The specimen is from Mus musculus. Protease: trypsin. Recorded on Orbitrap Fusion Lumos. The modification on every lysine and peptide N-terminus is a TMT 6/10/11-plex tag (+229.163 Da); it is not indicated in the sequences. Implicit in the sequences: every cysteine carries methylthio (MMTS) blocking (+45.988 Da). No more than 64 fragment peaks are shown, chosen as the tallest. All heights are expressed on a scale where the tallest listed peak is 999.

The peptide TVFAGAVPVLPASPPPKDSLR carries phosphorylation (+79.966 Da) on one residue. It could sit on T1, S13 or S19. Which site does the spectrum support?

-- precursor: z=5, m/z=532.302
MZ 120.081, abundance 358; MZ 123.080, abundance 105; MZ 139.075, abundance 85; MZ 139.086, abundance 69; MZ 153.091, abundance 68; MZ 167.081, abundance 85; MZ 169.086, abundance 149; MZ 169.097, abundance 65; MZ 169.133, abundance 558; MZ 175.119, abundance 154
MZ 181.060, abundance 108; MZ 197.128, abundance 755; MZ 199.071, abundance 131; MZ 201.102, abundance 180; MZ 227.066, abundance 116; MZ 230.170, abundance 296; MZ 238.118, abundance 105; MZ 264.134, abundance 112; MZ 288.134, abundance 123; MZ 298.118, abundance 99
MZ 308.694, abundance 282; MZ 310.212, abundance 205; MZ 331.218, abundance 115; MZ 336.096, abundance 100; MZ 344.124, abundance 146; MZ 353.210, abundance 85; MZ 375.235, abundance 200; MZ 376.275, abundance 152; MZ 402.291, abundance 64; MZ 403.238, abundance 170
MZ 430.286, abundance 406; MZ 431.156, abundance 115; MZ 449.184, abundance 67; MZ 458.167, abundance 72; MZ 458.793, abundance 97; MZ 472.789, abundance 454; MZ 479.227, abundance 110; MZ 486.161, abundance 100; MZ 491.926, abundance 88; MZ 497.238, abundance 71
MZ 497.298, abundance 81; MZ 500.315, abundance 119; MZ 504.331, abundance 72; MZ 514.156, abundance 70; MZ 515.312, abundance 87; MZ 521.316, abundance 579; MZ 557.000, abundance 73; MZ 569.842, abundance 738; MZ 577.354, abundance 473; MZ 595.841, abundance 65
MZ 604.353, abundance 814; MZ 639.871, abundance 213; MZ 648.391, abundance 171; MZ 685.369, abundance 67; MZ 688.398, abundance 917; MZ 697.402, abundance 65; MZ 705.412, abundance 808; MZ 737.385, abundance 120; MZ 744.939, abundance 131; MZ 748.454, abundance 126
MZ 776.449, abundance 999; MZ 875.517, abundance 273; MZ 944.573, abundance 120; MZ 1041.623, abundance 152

The modification lies on S13, hence TVFAGAVPVLPAS(ph)PPPKDSLR. The ions y6^2+ at 472.789, y7^2+ at 521.316 and y8^2+ at 569.842 fit S13 and not S19. Supporting ion data: b3 at 577.354, b5 at 705.412 and b6 at 776.449. Fit: S13, not T1.

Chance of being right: 0.99
Labelled peaks: imm(F) at 120.081, int. PA at 169.097, int. VP-CO at 169.133, y1 at 175.119, int. VP at 197.128, tag ion at 230.170, int. PVL at 310.212, b1 at 331.218, int. PAS(ph) at 336.096, y3 at 375.235, a2 at 402.291, b2 at 430.286, y6^2+ at 472.789, y11^3+ at 491.926, y7^2+ at 521.316, y8^2+ at 569.842, b3 at 577.354, y9-H3PO4^2+ at 604.353, y10-H3PO4^2+ at 639.871, b4 at 648.391, y11-H3PO4^2+ at 688.398, b5 at 705.412, y11^2+ at 737.385, y12-H3PO4^2+ at 744.939, a6 at 748.454, b6 at 776.449, b7 at 875.517, y6 at 944.573, y7 at 1041.623